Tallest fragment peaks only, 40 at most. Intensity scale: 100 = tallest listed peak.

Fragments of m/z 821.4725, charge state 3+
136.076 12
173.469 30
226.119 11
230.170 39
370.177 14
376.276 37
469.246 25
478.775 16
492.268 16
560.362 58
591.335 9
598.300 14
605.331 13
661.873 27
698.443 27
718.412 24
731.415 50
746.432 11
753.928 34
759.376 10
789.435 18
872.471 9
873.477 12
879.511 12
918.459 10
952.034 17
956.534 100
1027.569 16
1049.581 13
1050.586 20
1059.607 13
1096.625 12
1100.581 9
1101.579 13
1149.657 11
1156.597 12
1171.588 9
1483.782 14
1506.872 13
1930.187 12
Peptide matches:
1. (tmt)-DPARPNSELLLAPLADPSK(tmt) 90%
Modified residues: a TMT 6/10/11-plex tag on the N-terminus and a TMT 6/10/11-plex tag on K19
Chemical formula: C104[13C]8H186N26[15N]2O33
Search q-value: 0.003
Species: Chlamydomonas reinhardtii
Measured neutral mass: 2461.396 Da
Peaks accounted for:
230.170  cleaved tag
376.276  y1
478.775  y7++
560.362  y3
605.331  b9++
661.873  b10++
718.412  b11++
746.432  y5
753.928  b12++
952.034  b16++
1050.586  y18-H2O++
1059.607  y18++
1506.872  b12

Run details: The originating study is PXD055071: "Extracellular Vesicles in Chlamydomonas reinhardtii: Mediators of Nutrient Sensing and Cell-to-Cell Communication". Taxon: Chlamydomonas reinhardtii. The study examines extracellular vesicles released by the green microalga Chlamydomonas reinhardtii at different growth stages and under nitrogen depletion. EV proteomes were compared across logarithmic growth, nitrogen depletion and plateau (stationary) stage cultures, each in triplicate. Conditions of this sample: material: extracellular vesicles from culture medium. Digestion enzyme: trypsin. MS instrument: Orbitrap Fusion | fragmentation: HCD.